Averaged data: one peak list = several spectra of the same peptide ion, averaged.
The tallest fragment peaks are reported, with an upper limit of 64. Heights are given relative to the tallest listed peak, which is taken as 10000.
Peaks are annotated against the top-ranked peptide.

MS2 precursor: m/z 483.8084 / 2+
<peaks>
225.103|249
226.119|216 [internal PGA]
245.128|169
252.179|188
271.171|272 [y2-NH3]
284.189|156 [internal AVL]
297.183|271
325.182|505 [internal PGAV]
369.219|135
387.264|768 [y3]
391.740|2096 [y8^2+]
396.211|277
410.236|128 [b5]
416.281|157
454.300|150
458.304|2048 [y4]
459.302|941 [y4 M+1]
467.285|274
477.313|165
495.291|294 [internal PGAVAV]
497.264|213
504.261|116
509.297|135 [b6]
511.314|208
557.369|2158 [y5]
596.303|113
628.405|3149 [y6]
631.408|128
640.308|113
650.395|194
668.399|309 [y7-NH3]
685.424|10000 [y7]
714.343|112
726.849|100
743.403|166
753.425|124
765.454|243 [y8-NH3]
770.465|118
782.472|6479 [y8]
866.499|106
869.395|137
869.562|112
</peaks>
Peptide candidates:
* ALPGAVAVLR: 99%
PTMs: none; Elemental formula: C44H79N13O11; Theoretical neutral mass: 965.6022 Da; Share of listed intensity explained: 88%; Residues whose order the peaks leave open: A1-L2, V8-R10

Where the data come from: Sampled organism(s): Zea mays. The fragmentation method was CID.